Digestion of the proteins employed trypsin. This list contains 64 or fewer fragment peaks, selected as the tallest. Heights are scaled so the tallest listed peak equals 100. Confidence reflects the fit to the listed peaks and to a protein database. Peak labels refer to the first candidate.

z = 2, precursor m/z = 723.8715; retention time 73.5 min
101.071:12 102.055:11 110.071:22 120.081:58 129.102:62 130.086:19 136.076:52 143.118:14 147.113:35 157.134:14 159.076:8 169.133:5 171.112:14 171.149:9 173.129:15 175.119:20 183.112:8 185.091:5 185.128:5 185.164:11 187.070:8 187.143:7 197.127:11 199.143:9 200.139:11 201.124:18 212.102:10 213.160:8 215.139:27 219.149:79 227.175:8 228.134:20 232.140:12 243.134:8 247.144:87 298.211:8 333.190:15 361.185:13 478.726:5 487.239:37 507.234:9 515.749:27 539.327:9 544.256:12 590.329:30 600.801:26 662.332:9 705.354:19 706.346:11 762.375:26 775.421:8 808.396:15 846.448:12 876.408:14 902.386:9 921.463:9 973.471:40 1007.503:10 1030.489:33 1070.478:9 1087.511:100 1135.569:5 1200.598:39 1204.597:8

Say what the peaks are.
175.119,y1+
232.140,y2+
333.190,y3+
590.329,y6+
705.354,y7+
762.375,y8+
876.408,y9+
973.471,y10+
487.239,y10++
1030.489,y11+
515.749,y11++
1087.511,y12+
544.256,y12++
1200.598,y13+
600.801,y13++
247.144,b2+
478.726,y10-NH3++
507.234,y11-NH3++
1070.478,y12-NH3+
219.149,a2+
143.118,internal-IG-CO
159.076,internal-TG
171.112,internal-IG
185.164,internal-VI-CO
187.143,internal-LT-CO
197.127,internal-LT-H2O
212.102,internal-PN
213.160,internal-VI
215.139,internal-LT
228.134,internal-IGG
120.081,imm(F)

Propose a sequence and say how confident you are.
1) FVIGGPNGDSGLTGR	very high, 99%

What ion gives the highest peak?
Assignment for m/z 1087.511: y12+, i.e. the last 12 residues (GGPNGDSGLTGR), charge 1+.

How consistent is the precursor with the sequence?
Theory gives m/z 723.8704; the error is then +1.5 ppm.

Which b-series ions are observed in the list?
b2.

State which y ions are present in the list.
y1, y2, y3, y6, y7, y8, y9, y10, y11, y12 and y13.